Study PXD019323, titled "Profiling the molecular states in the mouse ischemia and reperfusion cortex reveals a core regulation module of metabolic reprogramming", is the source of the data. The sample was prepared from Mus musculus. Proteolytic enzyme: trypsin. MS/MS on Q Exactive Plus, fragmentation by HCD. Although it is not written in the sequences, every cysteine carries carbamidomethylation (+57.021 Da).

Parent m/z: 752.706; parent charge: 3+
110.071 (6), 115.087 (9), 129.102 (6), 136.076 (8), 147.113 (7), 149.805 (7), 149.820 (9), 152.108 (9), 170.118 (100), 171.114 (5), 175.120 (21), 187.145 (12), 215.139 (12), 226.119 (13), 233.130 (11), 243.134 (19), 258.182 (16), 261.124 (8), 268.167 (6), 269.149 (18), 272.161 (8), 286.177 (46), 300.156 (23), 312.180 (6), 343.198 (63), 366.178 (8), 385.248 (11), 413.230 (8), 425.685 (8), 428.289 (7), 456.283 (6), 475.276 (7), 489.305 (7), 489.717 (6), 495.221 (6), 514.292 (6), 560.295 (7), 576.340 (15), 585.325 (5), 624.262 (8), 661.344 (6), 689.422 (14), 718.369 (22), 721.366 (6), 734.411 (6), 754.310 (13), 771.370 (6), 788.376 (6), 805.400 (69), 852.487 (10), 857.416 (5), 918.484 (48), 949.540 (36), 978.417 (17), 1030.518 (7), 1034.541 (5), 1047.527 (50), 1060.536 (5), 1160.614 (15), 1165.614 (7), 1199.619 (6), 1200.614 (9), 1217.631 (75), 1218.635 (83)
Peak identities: {"147.113": "y1", "489.305": "y3", "576.340": "y4", "689.422": "y5", "852.487": "y6", "949.540": "y7", "475.276": "y7++", "1165.614": "y9", "366.178": "b3", "495.221": "b4", "624.262": "b5", "425.685": "b7++", "978.417": "b8", "489.717": "b8++", "129.102": "y1-H2O", "110.071": "Imm-H", "136.076": "Imm-Y"}
Interpretation: LDHEEEPQLSEPYLSK[+86.0368]QK (more likely than not, 65%); LDHEEEPQLSEPYLSKQK[+86.0368] (less likely, 15%)
Localization is not certain.
Species: Mus musculus | Measured neutral mass: 2255.096 Da